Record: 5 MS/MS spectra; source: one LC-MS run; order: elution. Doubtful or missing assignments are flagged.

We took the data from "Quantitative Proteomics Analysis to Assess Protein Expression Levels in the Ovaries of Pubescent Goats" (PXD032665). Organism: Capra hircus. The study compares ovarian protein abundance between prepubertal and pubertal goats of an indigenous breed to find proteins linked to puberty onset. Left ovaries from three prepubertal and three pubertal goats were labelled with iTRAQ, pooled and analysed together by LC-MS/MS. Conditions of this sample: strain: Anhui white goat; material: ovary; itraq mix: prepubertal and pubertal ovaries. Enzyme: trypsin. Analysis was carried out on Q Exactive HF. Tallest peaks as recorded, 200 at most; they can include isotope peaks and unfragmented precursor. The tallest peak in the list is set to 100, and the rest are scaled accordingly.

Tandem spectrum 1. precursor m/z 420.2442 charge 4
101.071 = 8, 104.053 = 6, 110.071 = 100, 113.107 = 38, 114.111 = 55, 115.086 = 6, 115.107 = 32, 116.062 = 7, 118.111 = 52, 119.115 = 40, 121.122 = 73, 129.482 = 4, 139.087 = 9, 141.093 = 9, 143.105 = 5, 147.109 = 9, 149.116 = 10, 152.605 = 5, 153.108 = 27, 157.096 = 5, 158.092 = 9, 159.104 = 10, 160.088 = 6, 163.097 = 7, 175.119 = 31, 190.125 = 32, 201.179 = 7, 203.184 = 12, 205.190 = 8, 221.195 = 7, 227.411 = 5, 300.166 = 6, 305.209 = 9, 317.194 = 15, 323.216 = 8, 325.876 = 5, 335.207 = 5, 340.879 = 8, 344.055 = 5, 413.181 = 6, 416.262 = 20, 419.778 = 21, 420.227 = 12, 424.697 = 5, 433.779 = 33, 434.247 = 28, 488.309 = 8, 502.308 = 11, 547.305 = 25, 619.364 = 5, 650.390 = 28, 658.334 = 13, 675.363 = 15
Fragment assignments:
175.119 → y1
317.194 → y3
416.262 → y4
547.305 → y5
675.363 → y6
434.247 → b1
433.779 → b2++
502.308 → b3++
335.207 → b3+++
158.092 → y1-NH3
300.166 → y3-NH3
658.334 → y6-NH3
101.071 → imm. Q
104.053 → imm. M
110.071 → imm. H
113.107 → tag reporter
114.111 → tag reporter
115.107 → tag reporter
118.111 → tag reporter
119.115 → tag reporter
121.122 → tag reporter
Interpretation: [iTRAQ8plex]-EK[iTRAQ8plex]HQMVAAR, 90%

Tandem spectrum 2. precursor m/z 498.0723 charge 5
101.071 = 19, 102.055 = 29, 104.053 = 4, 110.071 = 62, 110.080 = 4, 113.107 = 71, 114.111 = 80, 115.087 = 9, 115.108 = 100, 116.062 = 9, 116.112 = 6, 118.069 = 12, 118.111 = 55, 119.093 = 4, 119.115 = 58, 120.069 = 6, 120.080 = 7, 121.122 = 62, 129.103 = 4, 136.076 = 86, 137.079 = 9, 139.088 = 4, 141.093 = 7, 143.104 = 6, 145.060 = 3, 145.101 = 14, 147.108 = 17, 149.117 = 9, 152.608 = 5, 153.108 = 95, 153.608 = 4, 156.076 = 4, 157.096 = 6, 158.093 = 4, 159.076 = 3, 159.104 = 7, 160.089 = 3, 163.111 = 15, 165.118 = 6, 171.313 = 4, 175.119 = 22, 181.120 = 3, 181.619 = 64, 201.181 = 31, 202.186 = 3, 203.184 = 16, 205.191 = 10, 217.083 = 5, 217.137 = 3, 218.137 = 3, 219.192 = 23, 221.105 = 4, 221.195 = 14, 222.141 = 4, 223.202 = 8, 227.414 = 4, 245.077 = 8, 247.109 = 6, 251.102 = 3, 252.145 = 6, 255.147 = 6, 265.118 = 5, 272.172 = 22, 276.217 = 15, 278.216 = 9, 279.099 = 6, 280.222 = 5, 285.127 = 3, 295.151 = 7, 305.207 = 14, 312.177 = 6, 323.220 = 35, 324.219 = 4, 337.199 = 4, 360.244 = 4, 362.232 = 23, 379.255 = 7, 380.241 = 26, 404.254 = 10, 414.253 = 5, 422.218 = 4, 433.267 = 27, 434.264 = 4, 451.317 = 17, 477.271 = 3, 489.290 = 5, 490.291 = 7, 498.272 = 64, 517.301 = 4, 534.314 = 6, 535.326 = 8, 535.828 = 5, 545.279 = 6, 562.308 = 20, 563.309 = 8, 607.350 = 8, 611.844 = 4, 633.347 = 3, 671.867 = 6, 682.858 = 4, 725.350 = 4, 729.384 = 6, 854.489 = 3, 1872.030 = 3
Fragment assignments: nothing assigned
Interpretation: unassigned

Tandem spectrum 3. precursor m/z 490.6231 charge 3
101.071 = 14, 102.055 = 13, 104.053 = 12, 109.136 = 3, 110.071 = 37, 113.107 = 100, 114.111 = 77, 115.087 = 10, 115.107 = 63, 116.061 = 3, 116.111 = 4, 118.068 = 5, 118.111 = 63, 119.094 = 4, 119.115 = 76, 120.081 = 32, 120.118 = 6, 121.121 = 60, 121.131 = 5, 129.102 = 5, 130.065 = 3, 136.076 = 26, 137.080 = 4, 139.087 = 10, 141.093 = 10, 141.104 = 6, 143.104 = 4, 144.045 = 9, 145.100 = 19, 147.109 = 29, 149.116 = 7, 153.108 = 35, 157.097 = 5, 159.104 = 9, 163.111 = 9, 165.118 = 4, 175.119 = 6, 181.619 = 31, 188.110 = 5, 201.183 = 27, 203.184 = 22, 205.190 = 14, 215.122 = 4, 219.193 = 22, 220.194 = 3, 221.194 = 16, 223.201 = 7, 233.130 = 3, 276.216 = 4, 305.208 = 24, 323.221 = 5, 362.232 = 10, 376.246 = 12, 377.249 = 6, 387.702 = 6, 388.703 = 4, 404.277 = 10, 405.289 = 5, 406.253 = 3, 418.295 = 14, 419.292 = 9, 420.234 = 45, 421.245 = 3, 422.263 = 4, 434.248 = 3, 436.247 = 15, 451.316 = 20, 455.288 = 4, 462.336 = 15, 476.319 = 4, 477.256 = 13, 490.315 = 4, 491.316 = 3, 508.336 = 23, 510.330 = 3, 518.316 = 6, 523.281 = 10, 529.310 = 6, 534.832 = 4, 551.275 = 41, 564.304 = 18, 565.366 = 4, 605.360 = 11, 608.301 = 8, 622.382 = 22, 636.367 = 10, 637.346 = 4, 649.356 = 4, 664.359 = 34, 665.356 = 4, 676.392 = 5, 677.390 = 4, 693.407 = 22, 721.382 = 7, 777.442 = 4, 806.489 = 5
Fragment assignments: nothing assigned
Interpretation: not identified

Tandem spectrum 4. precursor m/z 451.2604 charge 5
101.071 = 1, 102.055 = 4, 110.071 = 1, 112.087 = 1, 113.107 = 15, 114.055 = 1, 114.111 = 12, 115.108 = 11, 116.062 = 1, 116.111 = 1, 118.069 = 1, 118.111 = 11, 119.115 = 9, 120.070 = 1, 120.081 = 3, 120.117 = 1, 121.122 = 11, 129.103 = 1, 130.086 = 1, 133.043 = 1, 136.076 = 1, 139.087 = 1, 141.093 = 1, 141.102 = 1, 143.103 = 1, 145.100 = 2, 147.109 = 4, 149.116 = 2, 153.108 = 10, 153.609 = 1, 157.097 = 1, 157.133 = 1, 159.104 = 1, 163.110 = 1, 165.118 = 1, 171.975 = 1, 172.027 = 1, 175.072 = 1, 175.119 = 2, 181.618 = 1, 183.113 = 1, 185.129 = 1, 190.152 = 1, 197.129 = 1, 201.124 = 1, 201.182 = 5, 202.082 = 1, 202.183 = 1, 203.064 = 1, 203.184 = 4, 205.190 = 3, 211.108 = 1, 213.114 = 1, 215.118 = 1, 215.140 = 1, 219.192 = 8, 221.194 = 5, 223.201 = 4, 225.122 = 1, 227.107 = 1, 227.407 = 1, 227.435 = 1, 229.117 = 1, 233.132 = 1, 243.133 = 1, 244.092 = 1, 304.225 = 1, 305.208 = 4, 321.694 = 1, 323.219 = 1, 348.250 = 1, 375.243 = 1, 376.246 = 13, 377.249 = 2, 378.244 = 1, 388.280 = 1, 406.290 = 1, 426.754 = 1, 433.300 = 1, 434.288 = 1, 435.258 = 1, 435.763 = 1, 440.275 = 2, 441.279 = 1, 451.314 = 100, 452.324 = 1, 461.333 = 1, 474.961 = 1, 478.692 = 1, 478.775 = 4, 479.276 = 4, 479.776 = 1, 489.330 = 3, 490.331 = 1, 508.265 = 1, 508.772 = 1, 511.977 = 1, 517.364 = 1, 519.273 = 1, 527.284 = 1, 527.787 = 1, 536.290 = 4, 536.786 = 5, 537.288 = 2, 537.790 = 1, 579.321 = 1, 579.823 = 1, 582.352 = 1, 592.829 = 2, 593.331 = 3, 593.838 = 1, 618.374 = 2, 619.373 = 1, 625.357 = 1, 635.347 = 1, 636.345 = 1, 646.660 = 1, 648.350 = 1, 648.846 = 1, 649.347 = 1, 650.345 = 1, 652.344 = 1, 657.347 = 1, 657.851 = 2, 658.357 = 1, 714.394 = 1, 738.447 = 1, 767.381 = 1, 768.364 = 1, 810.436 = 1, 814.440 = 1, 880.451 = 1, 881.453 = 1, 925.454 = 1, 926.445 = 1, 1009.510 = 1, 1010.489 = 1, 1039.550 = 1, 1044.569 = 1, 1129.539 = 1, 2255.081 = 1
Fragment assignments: nothing assigned
Interpretation: unknown

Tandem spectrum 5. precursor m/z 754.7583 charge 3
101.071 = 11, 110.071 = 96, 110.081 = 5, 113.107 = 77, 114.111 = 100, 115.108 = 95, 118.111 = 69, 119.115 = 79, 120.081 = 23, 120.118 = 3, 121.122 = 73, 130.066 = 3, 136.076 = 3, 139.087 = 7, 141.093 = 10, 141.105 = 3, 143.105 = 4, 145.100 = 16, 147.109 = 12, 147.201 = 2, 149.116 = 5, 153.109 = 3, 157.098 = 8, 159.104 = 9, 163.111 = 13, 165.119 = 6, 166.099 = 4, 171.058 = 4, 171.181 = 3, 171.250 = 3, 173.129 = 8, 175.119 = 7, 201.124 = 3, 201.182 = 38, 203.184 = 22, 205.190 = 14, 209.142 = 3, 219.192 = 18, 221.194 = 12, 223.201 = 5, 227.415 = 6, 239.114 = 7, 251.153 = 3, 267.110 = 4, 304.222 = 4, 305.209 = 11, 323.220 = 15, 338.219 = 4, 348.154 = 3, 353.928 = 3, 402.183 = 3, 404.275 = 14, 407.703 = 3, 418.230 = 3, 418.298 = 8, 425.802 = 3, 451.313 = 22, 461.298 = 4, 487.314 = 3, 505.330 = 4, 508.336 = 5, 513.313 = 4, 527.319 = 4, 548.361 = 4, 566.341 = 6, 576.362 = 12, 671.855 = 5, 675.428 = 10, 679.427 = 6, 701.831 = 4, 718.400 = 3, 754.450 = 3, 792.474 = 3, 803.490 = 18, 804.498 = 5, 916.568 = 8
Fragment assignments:
451.313 → y1
566.341 → y2
679.427 → y3
404.275 → b1
505.330 → b2
576.362 → b3
675.428 → b4
803.490 → b5
916.568 → b6
527.319 → b7++
671.855 → b9++
487.314 → b2-H2O
548.361 → a3
101.071 → imm. Q
110.071 → imm. H
305.209 → tag ion
113.107 → tag reporter
114.111 → tag reporter
115.108 → tag reporter
118.111 → tag reporter
119.115 → tag reporter
120.118 → tag reporter
121.122 → tag reporter
804.498 → b5 isotope
Interpretation: [iTRAQ8plex]-VTAVQLHEC[Carbamidomethyl]QLIDK[iTRAQ8plex], 99%